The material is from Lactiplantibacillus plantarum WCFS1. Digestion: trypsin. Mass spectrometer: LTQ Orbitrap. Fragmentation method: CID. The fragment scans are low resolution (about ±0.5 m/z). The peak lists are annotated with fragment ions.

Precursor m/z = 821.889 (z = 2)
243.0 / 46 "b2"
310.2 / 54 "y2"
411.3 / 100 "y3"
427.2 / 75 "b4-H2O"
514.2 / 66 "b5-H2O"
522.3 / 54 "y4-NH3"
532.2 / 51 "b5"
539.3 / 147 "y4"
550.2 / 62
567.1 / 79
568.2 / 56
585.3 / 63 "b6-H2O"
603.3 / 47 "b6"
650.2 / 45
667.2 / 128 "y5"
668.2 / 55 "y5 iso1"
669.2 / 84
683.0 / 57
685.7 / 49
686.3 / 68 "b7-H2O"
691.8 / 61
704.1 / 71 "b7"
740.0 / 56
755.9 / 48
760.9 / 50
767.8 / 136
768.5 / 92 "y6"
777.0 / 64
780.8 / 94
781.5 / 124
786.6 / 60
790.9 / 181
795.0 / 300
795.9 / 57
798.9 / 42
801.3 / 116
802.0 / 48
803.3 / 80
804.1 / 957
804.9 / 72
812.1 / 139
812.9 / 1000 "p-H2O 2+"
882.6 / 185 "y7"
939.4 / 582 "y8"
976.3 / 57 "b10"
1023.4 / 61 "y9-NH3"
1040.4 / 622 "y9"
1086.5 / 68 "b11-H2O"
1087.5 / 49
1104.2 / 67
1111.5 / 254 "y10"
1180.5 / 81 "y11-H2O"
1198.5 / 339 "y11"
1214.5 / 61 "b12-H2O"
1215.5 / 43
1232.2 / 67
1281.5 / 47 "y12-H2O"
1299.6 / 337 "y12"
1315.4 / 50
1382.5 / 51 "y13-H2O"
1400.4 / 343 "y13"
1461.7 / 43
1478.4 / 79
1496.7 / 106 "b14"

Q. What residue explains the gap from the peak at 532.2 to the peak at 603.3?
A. gap=71.1; residue=alanine (A); residue mass=71.0

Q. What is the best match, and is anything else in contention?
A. NQTTSATGNTQQTYK (0.99)

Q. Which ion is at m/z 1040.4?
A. The ion y9 gives the peak at m/z 1040.4; it corresponds to the last 9 residues (TGNTQQTYK), charge 1+.

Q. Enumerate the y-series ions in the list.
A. y2, y3, y4, y5, y6, y7, y8, y9, y10, y11, y12 and y13.